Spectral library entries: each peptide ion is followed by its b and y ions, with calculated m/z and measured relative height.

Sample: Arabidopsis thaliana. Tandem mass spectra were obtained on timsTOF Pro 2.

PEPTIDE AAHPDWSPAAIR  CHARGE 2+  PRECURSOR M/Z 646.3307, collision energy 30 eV
280.140 / 677 <b3>
492.220 / 1000 <b5>
527.330 / 460 <y5>
614.362 / 331 <y6>
765.331 / 460 <b7>
800.441 / 927 <y7>
1012.521 / 903 <y9>

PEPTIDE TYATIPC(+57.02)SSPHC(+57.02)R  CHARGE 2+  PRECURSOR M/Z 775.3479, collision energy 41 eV
265.118 / 761 <b2>
336.155 / 451 <b3>
437.203 / 1000 <b4>
569.261 / 363 <y4>
743.325 / 646 <y6>
894.403 / 257 <b8>
903.356 / 858 <y7>
1000.409 / 938 <y8>
1113.493 / 575 <y9>
1215.546 / 221 <b11>
1285.578 / 637 <y11>

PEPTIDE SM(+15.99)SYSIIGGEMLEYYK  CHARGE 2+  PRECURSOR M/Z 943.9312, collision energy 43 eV
322.107 / 870 <b3>
473.239 / 710 <y3>
485.170 / 760 <b4>
572.202 / 680 <b5>
602.282 / 240 <y4>
685.286 / 190 <b6>
798.370 / 180 <b7>
846.407 / 390 <y6>
975.449 / 1000 <y7>
1032.471 / 790 <y8>
1089.492 / 960 <y9>
1202.576 / 320 <y10>
1315.660 / 800 <y11>
1402.692 / 550 <y12>
1414.623 / 540 <b13>
1652.788 / 720 <y14>

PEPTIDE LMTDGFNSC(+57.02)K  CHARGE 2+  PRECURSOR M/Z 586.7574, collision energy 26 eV
394.175 / 548 <y3>
712.308 / 658 <y6>
827.335 / 418 <y7>
928.383 / 1000 <y8>
1026.402 / 534 <b9>
1059.423 / 651 <y9>

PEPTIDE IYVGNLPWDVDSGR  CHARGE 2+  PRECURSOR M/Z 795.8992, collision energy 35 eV
277.155 / 1000 <b2>
319.172 / 511 <y3>
376.223 / 454 <b3>
433.245 / 333 <b4>
434.199 / 518 <y4>
533.268 / 71 <y5>
547.287 / 128 <b5>
648.295 / 589 <y6>
660.372 / 709 <b6>
931.427 / 773 <y8>
1044.511 / 156 <y9>
1158.554 / 624 <y10>
1215.575 / 184 <y11>
1314.644 / 340 <y12>

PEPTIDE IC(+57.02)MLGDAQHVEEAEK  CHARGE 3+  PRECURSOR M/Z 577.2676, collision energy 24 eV
274.122 / 612 <b2>
347.193 / 636 <y3>
405.162 / 794 <b3>
518.247 / 267 <b4>
520.754 / 406 <y9(2+)>
578.267 / 1000 <y10(2+)>
605.278 / 764 <y5>
606.778 / 830 <y11(2+)>
663.320 / 897 <y12(2+)>
704.346 / 854 <y6>
728.840 / 673 <y13(2+)>
761.332 / 739 <b7>
808.856 / 667 <y14(2+)>
841.405 / 667 <y7>
1040.501 / 279 <y9>
1155.528 / 291 <y10>
1212.549 / 164 <y11>